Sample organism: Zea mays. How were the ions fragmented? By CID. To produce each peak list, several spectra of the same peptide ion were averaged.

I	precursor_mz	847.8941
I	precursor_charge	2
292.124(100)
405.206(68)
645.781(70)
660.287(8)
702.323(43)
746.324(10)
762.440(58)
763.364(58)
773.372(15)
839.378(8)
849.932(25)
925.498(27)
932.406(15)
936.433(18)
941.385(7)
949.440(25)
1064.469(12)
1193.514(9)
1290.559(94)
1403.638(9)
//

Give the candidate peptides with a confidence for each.
YQIPEDWPYQEAR
Conf.: 0.99

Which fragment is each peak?
763.364 = y6, 949.440 = y7, 1064.469 = y8, 1193.514 = y9, 1290.559 = y10, 645.781 = y10 2+, 1403.638 = y11, 702.323 = y11 2+, 292.124 = b2, 405.206 = b3, 746.324 = b6, 932.406 = b7, 839.378 = p-NH3 2+

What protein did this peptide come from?
Flap endonuclease 1 (FEN1, B4FHY0), residues 269 to 281.